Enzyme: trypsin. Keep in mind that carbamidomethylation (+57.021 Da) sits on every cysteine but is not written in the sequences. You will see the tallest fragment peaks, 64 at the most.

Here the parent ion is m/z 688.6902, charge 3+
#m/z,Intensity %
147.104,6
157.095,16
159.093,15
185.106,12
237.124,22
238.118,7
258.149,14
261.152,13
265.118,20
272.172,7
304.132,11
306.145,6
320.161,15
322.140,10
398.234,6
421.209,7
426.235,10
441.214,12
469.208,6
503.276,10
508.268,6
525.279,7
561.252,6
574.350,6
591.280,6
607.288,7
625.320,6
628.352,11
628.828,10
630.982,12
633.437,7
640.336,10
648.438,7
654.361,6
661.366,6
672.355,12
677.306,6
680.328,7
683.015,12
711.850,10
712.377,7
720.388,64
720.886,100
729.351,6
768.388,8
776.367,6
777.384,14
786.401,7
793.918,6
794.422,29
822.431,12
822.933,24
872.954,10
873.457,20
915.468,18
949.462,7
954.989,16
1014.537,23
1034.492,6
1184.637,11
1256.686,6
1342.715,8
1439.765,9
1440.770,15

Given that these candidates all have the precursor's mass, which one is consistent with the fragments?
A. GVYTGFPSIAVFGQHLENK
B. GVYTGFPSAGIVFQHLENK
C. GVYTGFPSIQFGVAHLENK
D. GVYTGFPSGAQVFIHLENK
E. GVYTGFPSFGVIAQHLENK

Choice B, GVYTGFPSAGIVFQHLENK. Matching b and y ions: 14 for A, 17 for B, 14 for C, 13 for D and 14 for E.

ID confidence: confident
Ion assignments: 720.886 (y(13)(2+) M+1) | 720.388 (y(13)(2+)) | 1014.537 (y(8)) | 873.457 (y(16)(2+) M+1) | 915.468 (y(7)) | 157.095 (b(2)) | 1440.770 (y(13) M+1) | 320.161 (b(3)) | 261.152 (y(2)) | 683.015 (parent-NH3(3+)) | 822.431 (y(15)(2+)) | 1184.637 (y(10)) | 628.352 (y(11)(2+)) | 640.336 (y(5)) | 872.954 (y(16)(2+)) | 426.235 (int PSAGI) | 503.276 (y(4)) | 322.140 (int YTG) | 1439.765 (y(13)) | 768.388 (y(6)) | 1342.715 (y(12)) | 421.209 (b(4)) | 607.288 (b(6)-H2O) | 306.145 (int TGF) | 469.208 (int YTGF) | 793.918 (y(14)(2+))